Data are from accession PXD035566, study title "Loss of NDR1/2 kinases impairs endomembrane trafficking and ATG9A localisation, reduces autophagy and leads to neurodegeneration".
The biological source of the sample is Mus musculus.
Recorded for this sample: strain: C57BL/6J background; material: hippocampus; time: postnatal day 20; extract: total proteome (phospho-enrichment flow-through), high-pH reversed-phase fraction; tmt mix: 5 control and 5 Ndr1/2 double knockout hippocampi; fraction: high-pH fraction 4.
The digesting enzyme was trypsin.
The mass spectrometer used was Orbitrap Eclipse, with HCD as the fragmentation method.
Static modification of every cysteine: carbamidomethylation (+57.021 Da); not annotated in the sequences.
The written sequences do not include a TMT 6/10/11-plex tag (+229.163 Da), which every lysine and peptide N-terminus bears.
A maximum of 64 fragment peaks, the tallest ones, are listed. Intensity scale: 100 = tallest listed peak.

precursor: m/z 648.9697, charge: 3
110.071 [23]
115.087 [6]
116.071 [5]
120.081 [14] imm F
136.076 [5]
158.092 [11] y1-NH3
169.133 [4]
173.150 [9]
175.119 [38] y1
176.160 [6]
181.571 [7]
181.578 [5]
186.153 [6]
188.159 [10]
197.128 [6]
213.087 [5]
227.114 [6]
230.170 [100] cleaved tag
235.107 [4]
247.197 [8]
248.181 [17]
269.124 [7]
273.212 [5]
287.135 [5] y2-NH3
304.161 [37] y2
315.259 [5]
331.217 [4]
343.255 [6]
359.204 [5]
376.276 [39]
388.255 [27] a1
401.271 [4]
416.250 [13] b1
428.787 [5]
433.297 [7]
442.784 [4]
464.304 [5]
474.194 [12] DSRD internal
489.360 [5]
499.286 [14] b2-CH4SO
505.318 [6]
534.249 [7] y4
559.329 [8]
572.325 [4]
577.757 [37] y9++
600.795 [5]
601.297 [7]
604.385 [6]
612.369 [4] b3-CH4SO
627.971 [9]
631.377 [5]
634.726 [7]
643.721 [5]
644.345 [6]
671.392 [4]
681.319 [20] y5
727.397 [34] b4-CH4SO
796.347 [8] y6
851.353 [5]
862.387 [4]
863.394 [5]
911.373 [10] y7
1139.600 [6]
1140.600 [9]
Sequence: WM(+15.99)IDSRDDFTEER
Estimated probability: 0.99
Competing matches: none
Monoisotopic mass: 1943.8886 Da
Error: -0.7 ppm
Neutral mass: 1943.887 Da
Stretches of unproven order: M2-D4, S5-R6, T10-E11